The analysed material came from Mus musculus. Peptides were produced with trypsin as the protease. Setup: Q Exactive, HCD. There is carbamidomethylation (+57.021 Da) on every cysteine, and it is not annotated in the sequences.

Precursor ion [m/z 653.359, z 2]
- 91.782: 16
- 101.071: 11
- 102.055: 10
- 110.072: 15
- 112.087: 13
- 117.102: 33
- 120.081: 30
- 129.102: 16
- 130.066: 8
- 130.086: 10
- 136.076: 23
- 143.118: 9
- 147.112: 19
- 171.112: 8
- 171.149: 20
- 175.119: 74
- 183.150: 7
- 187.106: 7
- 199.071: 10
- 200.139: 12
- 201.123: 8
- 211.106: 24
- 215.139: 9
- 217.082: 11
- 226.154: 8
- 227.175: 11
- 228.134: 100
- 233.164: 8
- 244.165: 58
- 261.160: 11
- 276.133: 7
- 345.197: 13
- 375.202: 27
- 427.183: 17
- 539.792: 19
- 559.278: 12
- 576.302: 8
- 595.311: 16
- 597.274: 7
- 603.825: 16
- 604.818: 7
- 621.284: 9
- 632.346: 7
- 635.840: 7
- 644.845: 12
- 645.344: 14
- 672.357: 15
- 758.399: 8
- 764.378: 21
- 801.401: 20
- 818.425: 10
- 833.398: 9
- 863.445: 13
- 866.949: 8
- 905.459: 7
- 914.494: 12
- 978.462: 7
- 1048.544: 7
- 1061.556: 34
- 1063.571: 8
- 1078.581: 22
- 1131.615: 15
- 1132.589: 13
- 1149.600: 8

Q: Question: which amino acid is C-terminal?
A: Arginine, i.e. R.

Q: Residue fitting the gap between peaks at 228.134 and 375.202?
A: They sit 147.068 apart, and that matches phenylalanine (F) (residue mass 147.068).

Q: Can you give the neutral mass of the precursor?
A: 1304.703 Da, calculated as (m/z − 1.00728) × 2.

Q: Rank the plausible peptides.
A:
- VQFLELNMRR 99%

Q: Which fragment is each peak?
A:
101.071,immonium Q
102.055,immonium E
112.087,immonium R-17
120.081,immonium F
175.119,y1
200.139,a2
211.106,b2-17
228.134,b2
233.164,internal FL-28
261.160,internal FL
276.133,internal QF
345.197,y5^2+
375.202,b3
539.792,y8^2+
559.278,y4-17
576.302,y4
595.311,y9-17^2+
603.825,y9^2+
644.845,prec-17^2+
645.344,prec-17^2+ M+1
672.357,y5-17
801.401,y6-17
818.425,y6
914.494,y7-17
1061.556,y8-17
1078.581,y8

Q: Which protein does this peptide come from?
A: Guanine nucleotide-binding protein G(t) subunit alpha-1 (Gnat1, P20612), residues 301 to 310.

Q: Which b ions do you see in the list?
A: b2 and b3.